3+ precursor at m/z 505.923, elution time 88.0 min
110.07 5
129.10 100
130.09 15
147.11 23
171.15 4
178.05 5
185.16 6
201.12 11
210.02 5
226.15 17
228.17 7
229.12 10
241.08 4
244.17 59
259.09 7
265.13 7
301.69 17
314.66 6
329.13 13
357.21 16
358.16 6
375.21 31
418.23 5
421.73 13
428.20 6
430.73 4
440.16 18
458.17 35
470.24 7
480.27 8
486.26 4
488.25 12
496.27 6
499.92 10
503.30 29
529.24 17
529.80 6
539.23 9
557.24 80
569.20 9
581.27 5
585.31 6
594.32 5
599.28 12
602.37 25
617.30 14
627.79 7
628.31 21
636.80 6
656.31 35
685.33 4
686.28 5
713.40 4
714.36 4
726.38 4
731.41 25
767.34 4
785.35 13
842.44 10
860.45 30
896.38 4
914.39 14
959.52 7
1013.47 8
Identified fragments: {"147.11": "y1 +K", "244.17": "y2 +P", "375.21": "y3 +M", "503.30": "y4 +K", "602.37": "y5 +V", "301.69": "y5^2", "731.41": "y6 +E", "860.45": "y7 +E", "430.73": "y7^2", "959.52": "y8 +V", "480.27": "y8^2", "529.80": "y9^2 +V", "594.32": "y10^2 +E", "329.13": "b3 +C[Pyro-carbamidomethyl]GK", "458.17": "b4 +E", "557.24": "b5 +V", "656.31": "b6 +V", "785.35": "b7 +E", "914.39": "b8 +E", "1013.47": "b9 +V", "636.80": "b11^2 +KM", "685.33": "b12^2 +P", "129.10": "y1-H2O", "130.09": "y1-NH3", "226.15": "y2-H2O", "713.40": "y6-H2O", "357.21": "y6-H2O^2", "842.44": "y7-H2O", "421.73": "y7-H2O^2", "585.31": "y10-H2O^2", "440.16": "b4-H2O", "539.23": "b5-H2O", "767.34": "b7-H2O", "896.38": "b8-H2O", "627.79": "b11-H2O^2", "529.24": "a5", "628.31": "a6", "499.92": "precursor-H2O^3", "201.12": "int(EV-CO)", "228.17": "int(VK)", "229.12": "int(EV)", "241.08": "int(EE-H2O)", "259.09": "int(EE)", "358.16": "int(VEE)", "486.26": "int(EEVK)", "488.25": "int(EVKM)"}
Possible peptides:
* C[Pyro-carbamidomethyl]GKEVVEEVKMPK: 0.70
* something else: 0.30

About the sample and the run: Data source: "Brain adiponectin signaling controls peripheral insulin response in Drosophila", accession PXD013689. The sample comes from Drosophila melanogaster. Experimental condition: material: whole larvae lysate; extract: anti-Myc immunoprecipitation. Digestion protease: trypsin. The experiment used Q Exactive as its mass spectrometer.